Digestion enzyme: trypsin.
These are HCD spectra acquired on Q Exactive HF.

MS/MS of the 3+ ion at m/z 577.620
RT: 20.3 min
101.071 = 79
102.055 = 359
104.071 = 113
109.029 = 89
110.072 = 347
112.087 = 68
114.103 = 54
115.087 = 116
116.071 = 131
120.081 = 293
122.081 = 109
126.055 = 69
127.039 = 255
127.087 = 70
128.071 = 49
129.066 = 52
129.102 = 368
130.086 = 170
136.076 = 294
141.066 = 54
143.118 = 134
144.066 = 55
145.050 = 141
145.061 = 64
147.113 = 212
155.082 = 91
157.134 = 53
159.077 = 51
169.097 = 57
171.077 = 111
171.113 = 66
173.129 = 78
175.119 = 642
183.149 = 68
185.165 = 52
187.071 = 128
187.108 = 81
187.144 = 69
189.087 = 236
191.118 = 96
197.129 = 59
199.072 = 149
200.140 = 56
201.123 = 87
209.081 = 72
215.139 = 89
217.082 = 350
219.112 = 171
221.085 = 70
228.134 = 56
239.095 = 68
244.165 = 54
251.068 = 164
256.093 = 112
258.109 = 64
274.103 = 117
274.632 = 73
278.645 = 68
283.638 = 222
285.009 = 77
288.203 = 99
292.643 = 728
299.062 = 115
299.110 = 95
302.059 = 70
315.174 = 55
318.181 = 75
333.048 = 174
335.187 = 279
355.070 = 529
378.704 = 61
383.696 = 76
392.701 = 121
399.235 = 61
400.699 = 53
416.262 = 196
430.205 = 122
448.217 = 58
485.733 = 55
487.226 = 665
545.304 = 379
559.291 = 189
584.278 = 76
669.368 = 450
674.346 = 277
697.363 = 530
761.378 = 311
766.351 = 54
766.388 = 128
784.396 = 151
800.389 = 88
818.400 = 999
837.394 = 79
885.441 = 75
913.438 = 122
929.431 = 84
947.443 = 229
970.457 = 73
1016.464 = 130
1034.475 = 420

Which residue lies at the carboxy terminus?
Arginine (R)

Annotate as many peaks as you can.
m/z 101.071: Imm-Q
m/z 102.055: Imm-E
m/z 112.087: Imm-R-NH3
m/z 127.087: int GP-CO
m/z 145.061: int GS
m/z 155.082: int GP
m/z 159.077: int GE-CO
m/z 173.129: int IS-CO
m/z 175.119: y1
m/z 187.071: int GE
m/z 189.087: int SE-CO
m/z 199.072: int SE-H2O
m/z 201.123: int IS
m/z 217.082: int SE
m/z 256.093: int SEG-H2O
m/z 258.109: int EQ
m/z 274.103: int SEG
m/z 283.638: b6-H2O^2
m/z 288.203: y2
m/z 292.643: b6^2
m/z 383.696: b8-H2O^2
m/z 392.701: b8^2
m/z 399.235: y3-NH3
m/z 400.699: y7-H2O^2
m/z 416.262: y3
m/z 430.205: b4
m/z 448.217: b9-H2O^2
m/z 485.733: b10^2
m/z 487.226: b5
m/z 545.304: y4
m/z 584.278: b6
m/z 669.368: a7
m/z 674.346: y5
m/z 697.363: b7
m/z 761.378: y6
m/z 766.388: b8-H2O
m/z 784.396: b8
m/z 800.389: y7-H2O
m/z 818.400: y7
m/z 885.441: a9
m/z 913.438: b9
m/z 929.431: y8-H2O
m/z 947.443: y8
m/z 970.457: b10
m/z 1016.464: y9-H2O
m/z 1034.475: y9

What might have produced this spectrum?
SRGEGPISEGSEEQIR
Est. probability: 0.99

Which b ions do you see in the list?
b4, b5, b6, b7, b8, b9 and b10.